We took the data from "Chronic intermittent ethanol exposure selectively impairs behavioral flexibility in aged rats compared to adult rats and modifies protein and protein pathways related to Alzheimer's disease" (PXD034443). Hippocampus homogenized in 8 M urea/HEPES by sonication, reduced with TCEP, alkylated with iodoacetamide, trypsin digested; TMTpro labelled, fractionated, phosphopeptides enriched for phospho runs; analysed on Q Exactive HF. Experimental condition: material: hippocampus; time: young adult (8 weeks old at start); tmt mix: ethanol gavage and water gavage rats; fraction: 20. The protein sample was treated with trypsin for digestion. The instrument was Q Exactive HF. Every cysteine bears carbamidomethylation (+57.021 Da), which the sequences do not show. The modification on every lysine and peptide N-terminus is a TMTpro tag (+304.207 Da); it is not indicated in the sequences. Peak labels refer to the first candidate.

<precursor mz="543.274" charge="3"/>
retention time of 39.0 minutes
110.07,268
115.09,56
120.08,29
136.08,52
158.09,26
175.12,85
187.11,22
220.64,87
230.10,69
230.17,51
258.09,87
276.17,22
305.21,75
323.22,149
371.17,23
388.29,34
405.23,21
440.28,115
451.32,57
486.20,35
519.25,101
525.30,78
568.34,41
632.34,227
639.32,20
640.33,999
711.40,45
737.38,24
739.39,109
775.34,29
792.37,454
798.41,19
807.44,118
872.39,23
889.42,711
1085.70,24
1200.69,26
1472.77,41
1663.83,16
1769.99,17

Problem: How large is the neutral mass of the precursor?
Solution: With 1.00728 as the proton mass, (m/z − 1.00728) × 3 = 1626.800 Da.

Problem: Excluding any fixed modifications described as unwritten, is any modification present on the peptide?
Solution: No, none to report.

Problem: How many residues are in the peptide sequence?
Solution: Residues: 11.

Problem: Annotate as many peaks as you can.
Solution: 640.33 [b3]; 889.42 [y7]; 792.37 [y6]; 632.34 [y5]; 440.28 [a1]; 739.39 [b4]; 519.25 [y4]; 258.09 [int PC]; 175.12 [y1]; 525.30 [b2]; 305.21 [tag ion]; 230.10 [int PC-CO]; 136.08 [imm Y]; 711.40 [a4]; 486.20 [int PCLD]; 775.34 [y6-NH3]; 158.09 [y1-NH3]; 371.17 [int PCL]; 872.39 [y7-NH3]; 276.17 [y2]

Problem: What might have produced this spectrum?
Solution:
1. YGDVPCLDQTR (very high)

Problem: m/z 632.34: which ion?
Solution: The signal at m/z 632.34 is annotated y5: the last 5 residues (LDQTR), charge 1+.

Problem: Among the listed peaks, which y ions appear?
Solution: y1, y2, y4, y5, y6 and y7.

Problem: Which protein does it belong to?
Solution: Tyrosine-protein phosphatase non-receptor type 9 (Ptpn9, Q641Z2), residues 333 to 343.